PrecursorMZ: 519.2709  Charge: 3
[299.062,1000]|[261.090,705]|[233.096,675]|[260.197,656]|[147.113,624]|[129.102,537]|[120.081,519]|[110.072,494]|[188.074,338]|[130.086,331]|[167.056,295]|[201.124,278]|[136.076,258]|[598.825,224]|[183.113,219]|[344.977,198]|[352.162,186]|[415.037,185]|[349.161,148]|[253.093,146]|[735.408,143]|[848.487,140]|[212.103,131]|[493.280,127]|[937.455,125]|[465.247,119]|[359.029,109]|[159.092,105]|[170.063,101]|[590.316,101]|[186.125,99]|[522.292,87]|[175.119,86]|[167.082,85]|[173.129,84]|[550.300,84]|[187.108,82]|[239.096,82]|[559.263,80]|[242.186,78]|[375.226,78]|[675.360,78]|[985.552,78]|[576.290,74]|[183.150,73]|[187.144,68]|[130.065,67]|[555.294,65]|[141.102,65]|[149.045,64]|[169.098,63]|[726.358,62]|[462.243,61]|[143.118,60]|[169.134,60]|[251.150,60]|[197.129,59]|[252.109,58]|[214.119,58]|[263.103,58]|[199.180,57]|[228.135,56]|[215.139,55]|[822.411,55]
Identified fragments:
147.113 → y1+
260.197 → y2+
375.226 → y3+
522.292 → y4+
735.408 → y6+
848.487 → y7+
985.552 → y8+
493.280 → y8++
550.300 → y9++
598.825 → y10++
261.090 → b2+
129.102 → y1-H2O+
130.086 → y1-NH3+
242.186 → y2-H2O+
590.316 → y10-NH3++
233.096 → a2+
169.134 → internal VP-CO
186.125 → internal NV-CO
197.129 → internal VP
212.103 → internal PN
214.119 → internal NV
228.135 → internal LN
251.150 → internal HL
252.109 → internal NH
263.103 → internal FD
349.161 → internal PNH
462.243 → internal PNHL
576.290 → internal PNHLN
675.360 → internal PNHLNV
110.072 → imm H
120.081 → imm F
Peptide candidates:
* MEVPNHLNVFDLK (99%)
PTMs: none
Formula: C70H110N18O20S
Calculated monoisotopic mass: 1554.7864 Da
Precursor error: +2.8 ppm
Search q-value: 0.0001
From protein: Mitochondrial fission factor (mff-1, Q19343)
Protein positions: 67-79
Observed mass: 1554.791 Da
Residues the ladder does not order: M1-E2, N8-V9

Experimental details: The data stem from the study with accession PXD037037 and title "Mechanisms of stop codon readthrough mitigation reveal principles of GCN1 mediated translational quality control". The study's record names Caenorhabditis elegans and Homo sapiens. For digestion, trypsin was used. Run on Q Exactive HF, fragmented with HCD.